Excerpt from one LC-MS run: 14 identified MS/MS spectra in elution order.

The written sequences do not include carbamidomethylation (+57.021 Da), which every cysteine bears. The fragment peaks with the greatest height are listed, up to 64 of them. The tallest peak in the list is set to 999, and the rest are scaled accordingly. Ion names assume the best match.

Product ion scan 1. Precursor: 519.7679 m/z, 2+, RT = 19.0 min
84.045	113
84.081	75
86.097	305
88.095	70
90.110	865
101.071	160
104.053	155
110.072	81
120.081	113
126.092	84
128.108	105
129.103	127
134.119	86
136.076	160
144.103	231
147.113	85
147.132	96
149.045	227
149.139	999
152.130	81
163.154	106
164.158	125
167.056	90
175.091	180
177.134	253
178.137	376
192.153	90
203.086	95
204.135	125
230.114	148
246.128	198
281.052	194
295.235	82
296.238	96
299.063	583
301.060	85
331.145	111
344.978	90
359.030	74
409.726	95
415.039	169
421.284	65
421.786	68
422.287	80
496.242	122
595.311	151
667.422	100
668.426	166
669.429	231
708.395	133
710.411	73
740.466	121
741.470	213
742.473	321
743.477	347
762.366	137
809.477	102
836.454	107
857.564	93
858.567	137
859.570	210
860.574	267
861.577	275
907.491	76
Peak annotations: {"147.113": "y1 +K", "204.135": "y2 +G", "496.242": "y4 +YE", "595.311": "y5 +V", "708.395": "y6 +I", "836.454": "y7 +Q", "907.491": "y8 +A", "203.086": "b2 +MA", "331.145": "b3 +Q", "129.103": "y1-18", "409.726": "y7-18^2+", "175.091": "a2", "84.045": "Imm-E-18", "84.081": "Imm-K-17", "86.097": "Imm-L/I", "101.071": "Imm-Q", "104.053": "Imm-M", "136.076": "Imm-Y"}
Best match: MAQIVYEGK [very strong, 99%]
Mods: none
Bond coverage: 7 of 8

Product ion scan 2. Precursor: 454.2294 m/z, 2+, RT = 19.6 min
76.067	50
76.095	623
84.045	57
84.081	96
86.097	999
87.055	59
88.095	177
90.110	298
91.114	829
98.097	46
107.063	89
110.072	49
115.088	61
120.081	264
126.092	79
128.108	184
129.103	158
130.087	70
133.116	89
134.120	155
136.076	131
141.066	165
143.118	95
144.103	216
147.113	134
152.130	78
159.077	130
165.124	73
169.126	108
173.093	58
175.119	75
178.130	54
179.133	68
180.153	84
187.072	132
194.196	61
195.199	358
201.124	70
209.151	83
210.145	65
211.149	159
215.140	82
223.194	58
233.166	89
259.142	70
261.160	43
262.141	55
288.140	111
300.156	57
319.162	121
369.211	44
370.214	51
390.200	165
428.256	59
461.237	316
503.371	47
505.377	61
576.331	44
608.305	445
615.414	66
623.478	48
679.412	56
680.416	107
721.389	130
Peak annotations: {"147.113": "y1 +K", "262.141": "y2 +D", "319.162": "y3 +G", "390.200": "y4 +A", "461.237": "y5 +A", "608.305": "y6 +F", "721.389": "y7 +I", "187.072": "b2 +AD", "300.156": "b3 +I", "129.103": "y1-18", "130.087": "y1-17", "159.077": "a2", "84.081": "Imm-K-17", "86.097": "Imm-L/I", "120.081": "Imm-F"}
Best match: ADIFAAGDK [very strong, 99%]
Mods: none
Bond coverage: 7 of 8

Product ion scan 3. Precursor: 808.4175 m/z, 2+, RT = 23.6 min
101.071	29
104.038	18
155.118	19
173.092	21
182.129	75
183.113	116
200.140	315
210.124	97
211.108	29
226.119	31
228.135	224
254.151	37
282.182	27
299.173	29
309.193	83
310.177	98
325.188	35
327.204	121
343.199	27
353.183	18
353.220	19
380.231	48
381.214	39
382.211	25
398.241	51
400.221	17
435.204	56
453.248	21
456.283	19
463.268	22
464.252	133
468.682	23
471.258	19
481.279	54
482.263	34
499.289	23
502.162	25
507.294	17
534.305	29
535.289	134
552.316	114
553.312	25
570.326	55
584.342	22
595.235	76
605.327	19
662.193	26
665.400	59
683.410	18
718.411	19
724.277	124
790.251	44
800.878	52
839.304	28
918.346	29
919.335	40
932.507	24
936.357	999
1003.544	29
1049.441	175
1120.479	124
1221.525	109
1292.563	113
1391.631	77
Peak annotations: {"605.327": "y6", "718.411": "y7 +I", "932.507": "y9 +DV", "1003.544": "y10 +A", "200.140": "y2-18", "353.183": "b3-18", "343.199": "a3", "101.071": "Imm-Q"}
Best match: ELQNQADVINTTAAK [strong, 90%]
Mods: none
Bond coverage: 4 of 14

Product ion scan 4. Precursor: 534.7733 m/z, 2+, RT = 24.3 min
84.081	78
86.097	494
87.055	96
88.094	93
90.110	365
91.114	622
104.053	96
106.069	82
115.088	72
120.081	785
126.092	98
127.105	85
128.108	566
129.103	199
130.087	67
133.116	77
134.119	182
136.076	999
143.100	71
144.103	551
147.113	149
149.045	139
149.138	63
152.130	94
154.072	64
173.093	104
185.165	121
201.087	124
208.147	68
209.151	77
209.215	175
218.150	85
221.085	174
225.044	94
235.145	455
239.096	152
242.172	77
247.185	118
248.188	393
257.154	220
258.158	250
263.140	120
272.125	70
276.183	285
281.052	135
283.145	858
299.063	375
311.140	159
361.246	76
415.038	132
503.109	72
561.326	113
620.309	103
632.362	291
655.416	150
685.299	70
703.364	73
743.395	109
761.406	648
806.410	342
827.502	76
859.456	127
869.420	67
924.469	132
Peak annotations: {"147.113": "y1 +K", "218.150": "y2 +A", "620.309": "y6", "806.410": "y8 +SV", "263.140": "b2 +VY", "129.103": "y1-18", "130.087": "y1-17", "235.145": "a2", "84.081": "Imm-K-17", "104.053": "Imm-M", "136.076": "Imm-Y"}
Best match: VYSVEAAMAK [strong, 90%]
Mods: none
Bond coverage: 4 of 9

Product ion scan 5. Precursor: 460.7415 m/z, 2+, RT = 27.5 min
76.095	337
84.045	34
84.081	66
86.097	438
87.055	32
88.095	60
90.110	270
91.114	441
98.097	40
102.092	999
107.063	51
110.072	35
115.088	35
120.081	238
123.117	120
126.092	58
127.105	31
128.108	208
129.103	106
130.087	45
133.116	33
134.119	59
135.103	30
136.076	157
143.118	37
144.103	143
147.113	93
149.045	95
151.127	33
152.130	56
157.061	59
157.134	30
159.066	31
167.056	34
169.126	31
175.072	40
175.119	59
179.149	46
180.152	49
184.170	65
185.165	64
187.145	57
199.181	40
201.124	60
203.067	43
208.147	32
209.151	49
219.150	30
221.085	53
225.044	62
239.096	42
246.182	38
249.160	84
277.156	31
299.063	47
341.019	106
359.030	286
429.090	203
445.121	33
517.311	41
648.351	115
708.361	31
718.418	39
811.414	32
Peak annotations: {"147.113": "y1 +K", "246.182": "y2 +V", "718.418": "y6", "203.067": "b2 +SD", "129.103": "y1-18", "130.087": "y1-17", "175.072": "a2", "84.081": "Imm-K-17", "86.097": "Imm-L/I"}
Best match: SDDMLIVK [strong, 90%]
Mods: none
Bond coverage: 3 of 7

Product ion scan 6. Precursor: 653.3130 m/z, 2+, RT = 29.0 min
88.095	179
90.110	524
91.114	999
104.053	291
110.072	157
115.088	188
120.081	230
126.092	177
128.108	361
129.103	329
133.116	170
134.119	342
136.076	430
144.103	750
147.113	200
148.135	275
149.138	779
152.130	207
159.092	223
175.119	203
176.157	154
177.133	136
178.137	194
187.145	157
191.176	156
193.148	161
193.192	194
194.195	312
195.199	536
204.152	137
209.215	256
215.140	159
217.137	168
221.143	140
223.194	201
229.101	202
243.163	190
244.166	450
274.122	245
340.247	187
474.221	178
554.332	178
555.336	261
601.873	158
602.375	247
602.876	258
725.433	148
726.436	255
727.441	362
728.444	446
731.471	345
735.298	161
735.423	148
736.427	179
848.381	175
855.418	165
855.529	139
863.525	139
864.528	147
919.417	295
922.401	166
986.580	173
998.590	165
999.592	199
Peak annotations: {"147.113": "y1 +K", "474.221": "y4 +PDD", "735.298": "y6 +M(+15.99)N", "848.381": "y7 +I", "919.417": "y8 +A", "274.122": "b3 +AAM", "129.103": "y1-18", "855.418": "y8-64", "115.088": "a2", "104.053": "Imm-M"}
Best match: AAMLAIM(+15.99)NPDDK [strong, 90%]
Mods: oxidation on M7
Bond coverage: 6 of 11

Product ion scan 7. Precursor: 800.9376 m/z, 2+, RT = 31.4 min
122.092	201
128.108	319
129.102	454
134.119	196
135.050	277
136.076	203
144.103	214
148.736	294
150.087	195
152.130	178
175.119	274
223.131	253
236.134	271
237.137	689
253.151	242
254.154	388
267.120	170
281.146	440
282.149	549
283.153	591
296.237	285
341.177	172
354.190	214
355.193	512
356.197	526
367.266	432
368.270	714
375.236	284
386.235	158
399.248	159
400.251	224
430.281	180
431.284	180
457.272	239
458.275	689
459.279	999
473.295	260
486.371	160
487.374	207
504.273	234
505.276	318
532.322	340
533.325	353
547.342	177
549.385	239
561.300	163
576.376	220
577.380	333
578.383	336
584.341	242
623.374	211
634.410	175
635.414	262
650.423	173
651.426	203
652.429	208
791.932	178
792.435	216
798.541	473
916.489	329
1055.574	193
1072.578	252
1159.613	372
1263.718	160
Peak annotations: {"175.119": "y1 +R", "375.236": "y3 +TV", "561.300": "y5 +AD", "916.489": "y8 +NQL", "1072.578": "y10 +GV", "1159.613": "y11 +S", "791.932": "precursor-18^2+", "792.435": "precursor-18^2+ 13C"}
Best match: KALESGVNQLADTVR [strong, 90%]
Mods: none
Bond coverage: 6 of 14

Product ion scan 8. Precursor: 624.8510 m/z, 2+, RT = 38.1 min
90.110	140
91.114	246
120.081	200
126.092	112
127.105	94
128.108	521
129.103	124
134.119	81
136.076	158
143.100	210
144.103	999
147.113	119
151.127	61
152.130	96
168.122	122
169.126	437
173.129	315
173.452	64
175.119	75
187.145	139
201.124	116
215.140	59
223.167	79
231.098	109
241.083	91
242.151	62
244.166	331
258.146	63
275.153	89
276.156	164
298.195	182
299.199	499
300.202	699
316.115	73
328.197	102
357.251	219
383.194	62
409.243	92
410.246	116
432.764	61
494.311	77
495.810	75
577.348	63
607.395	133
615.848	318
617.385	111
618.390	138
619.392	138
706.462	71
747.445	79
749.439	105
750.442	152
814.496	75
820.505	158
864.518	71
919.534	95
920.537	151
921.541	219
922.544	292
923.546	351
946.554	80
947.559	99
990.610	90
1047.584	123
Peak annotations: {"147.113": "y1 +K", "244.166": "y2 +P", "357.251": "y3 +L", "494.311": "y4 +H", "607.395": "y5 +I", "706.462": "y6 +V", "820.505": "y7 +N", "990.610": "y9 +GL", "495.810": "y9^2+", "316.115": "b3 +EEG", "129.103": "y1-18", "241.083": "b2-18", "231.098": "a2", "615.848": "precursor-18^2+"}
Best match: EEGLNVIHLPK [very strong, 99%]
Mods: none
Bond coverage: 9 of 10

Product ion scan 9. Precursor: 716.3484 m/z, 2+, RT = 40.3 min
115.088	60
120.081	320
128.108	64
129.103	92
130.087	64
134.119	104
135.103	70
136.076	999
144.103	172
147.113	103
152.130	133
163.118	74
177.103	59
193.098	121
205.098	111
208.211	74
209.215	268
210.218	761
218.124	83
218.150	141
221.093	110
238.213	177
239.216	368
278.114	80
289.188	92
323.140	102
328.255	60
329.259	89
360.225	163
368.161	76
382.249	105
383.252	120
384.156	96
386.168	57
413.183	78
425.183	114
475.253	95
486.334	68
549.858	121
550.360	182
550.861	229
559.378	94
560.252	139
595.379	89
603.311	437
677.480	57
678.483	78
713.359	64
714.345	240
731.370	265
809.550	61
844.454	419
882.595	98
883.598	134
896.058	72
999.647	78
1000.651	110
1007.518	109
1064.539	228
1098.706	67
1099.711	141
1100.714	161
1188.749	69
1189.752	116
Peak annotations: {"147.113": "y1 +K", "218.150": "y2 +A", "289.188": "y3 +A", "360.225": "y4 +A", "475.253": "y5 +D", "603.311": "y7 +GA", "731.370": "y8 +Q", "844.454": "y9 +L", "1007.518": "y10 +Y", "1064.539": "y11 +G", "205.098": "b2 +FG", "368.161": "b3 +Y", "425.183": "b4 +G", "129.103": "y1-18", "130.087": "y1-17", "713.359": "y8-18", "714.345": "y8-17", "177.103": "a2", "193.098": "GY-28 internal", "221.093": "GY internal", "278.114": "GYG internal", "384.156": "YGY internal", "120.081": "Imm-F", "136.076": "Imm-Y"}
Best match: FGYGYLQGADAAAK [very strong, 99%]
Mods: none
Bond coverage: 11 of 13

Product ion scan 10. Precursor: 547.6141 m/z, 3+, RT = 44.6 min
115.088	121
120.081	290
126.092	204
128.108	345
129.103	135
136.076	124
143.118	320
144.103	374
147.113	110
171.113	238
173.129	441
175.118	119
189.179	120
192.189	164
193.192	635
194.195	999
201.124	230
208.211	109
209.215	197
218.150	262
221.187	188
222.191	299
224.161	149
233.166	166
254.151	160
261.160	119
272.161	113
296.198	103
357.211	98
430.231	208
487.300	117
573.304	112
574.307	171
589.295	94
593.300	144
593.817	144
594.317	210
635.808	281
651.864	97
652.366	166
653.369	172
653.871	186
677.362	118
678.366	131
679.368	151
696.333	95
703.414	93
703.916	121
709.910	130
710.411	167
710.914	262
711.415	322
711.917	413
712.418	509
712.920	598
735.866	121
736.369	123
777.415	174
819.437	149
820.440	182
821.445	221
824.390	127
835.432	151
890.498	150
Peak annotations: {"147.113": "y1 +K", "218.150": "y2 +A", "430.231": "y4 +PD", "696.333": "y6 +EH", "824.390": "y7 +Q", "635.808": "y11^2+", "735.866": "y13^2+ +TV", "171.113": "b2 +VA", "272.161": "b3 +T", "129.103": "y1-18", "201.124": "y2-17", "254.151": "b3-18", "143.118": "a2", "120.081": "Imm-F", "736.369": "y13^2+ 13C"}
Best match: VATVADFLQEHPDAK [very strong, 99%]
Mods: none
Bond coverage: 8 of 14

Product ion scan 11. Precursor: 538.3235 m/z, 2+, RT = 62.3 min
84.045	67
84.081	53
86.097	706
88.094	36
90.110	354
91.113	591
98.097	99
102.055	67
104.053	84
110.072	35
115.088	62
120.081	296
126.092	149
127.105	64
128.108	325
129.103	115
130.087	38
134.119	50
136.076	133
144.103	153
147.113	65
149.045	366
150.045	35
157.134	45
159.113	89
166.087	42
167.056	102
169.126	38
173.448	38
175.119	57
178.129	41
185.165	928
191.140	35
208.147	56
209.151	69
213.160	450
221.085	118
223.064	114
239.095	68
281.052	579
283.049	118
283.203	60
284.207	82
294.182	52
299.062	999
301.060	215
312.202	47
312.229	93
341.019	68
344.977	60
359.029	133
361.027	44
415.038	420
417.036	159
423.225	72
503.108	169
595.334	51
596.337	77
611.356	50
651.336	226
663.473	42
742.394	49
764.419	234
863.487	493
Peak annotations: {"147.113": "y1 +K", "423.225": "y3 +FE", "651.336": "y5 +LD", "764.419": "y6 +I", "863.487": "y7 +V", "213.160": "b2 +LV", "312.229": "b3 +V", "129.103": "y1-18", "130.087": "y1-17", "185.165": "a2", "84.045": "Imm-E-18", "84.081": "Imm-K-17", "86.097": "Imm-L/I", "102.055": "Imm-E", "120.081": "Imm-F"}
Best match: LVVILDFEK [very strong, 98%]
Mods: none
Bond coverage: 5 of 8

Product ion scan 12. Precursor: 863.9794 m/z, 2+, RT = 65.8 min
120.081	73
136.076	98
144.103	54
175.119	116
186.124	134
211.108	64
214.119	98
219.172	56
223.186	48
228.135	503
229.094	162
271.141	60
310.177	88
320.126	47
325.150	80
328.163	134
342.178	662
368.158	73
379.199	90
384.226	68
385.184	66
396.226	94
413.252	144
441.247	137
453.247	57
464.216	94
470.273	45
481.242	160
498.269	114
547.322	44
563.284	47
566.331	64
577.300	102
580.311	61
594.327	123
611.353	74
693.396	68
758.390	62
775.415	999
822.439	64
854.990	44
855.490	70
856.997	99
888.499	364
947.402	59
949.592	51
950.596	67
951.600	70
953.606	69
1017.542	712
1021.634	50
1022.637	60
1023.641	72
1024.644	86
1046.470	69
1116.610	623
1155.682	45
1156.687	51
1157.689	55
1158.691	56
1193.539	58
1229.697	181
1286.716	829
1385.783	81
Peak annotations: {"175.119": "y1 +R", "547.322": "y5", "775.415": "y7 +PM", "1116.610": "y10 +IEV", "1229.697": "y11 +L", "1286.716": "y12 +G", "1385.783": "y13 +V", "693.396": "y13^2+", "228.135": "b2 +IN", "342.178": "b3 +N", "441.247": "b4 +V", "498.269": "b5 +G", "611.353": "b6 +L", "758.390": "y7-17", "211.108": "b2-17", "325.150": "b3-17", "481.242": "b5-17", "594.327": "b6-17", "413.252": "a4", "470.273": "a5", "186.124": "NV-28 internal", "214.119": "NV internal", "229.094": "NN internal", "271.141": "NVG internal", "328.163": "NNV internal", "384.226": "NVGL internal", "385.184": "NNVG internal"}
Best match: INNVGLIEVPMGTTLR [very strong, 99%]
Mods: none
Bond coverage: 8 of 15

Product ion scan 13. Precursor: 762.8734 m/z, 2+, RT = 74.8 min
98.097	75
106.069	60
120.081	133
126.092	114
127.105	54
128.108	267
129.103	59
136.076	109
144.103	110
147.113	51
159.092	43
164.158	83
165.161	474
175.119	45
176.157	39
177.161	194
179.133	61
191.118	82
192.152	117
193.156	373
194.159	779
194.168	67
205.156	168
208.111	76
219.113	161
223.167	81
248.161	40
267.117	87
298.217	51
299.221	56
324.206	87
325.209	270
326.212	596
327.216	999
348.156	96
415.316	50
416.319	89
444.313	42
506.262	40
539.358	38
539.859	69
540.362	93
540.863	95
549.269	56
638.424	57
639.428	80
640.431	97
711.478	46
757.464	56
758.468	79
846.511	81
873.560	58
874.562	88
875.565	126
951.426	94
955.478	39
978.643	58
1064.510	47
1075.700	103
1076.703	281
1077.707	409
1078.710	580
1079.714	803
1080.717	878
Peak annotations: {"147.113": "y1 +K", "248.161": "y2 +T", "549.269": "y4 +WD", "951.426": "y8", "1064.510": "y9 +L", "219.113": "b2 +FA", "348.156": "b3 +E", "129.103": "y1-18", "191.118": "a2", "120.081": "Imm-F", "159.092": "Imm-W"}
Best match: FAELLGDMVWDTK [strong, 90%]
Mods: none
Bond coverage: 7 of 12

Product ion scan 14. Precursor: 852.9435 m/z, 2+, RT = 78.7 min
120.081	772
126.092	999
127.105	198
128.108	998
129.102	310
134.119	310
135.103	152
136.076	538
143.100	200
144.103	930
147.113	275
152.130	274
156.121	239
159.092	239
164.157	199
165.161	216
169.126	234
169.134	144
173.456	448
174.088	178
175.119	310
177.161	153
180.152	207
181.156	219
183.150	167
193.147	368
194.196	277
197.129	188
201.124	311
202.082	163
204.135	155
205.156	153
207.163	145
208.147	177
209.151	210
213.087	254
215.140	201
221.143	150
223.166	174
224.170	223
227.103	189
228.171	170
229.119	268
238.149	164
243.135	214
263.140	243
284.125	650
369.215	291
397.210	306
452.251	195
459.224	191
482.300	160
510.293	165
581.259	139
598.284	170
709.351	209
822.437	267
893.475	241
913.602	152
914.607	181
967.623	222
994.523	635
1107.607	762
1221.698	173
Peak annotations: {"147.113": "y1 +K", "204.135": "y2 +G", "452.251": "y4 +FT", "709.351": "y6 +EQ", "822.437": "y7 +I", "893.475": "y8 +A", "994.523": "y9 +T", "1107.607": "y10 +L", "202.082": "b2 +NS", "598.284": "b6", "129.102": "y1-18", "581.259": "b6-17", "174.088": "a2", "284.125": "PDA internal", "397.210": "PDAI internal", "510.293": "PDAIL internal", "120.081": "Imm-F"}
Best match: NSPDAILTAIEQFTGK [very strong, 99%]
Mods: none
Bond coverage: 9 of 15

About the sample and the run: Proteomic stable isotope probing was used to identify active members of mouse cecal microbiota that assimilate carbon from glucose. Cecal microbiota were incubated anaerobically in deoxygenated M9 medium with 100% U-13C glucose, and proteins were analysed by metaproteomics to measure 13C incorporation. Proteins extracted from anaerobic cultures, FASP trypsin digestion (30 kDa filters), desalted; 1 µg peptides on XSelect CSH C18 nanoLC, 90 min gradient, Orbitrap Fusion DDA, HCD MS2 at 30,000 resolution, 5 m/z isolation window. Sample conditions: organism: mouse cecal microbiota; treatment: 100% U-13C glucose labelling; medium: deoxygenated M9 medium with 0.3 g/L sodium thioglycolate; setting: anaerobic incubation. Digestion: trypsin. Measured on Orbitrap Fusion Lumos (HCD).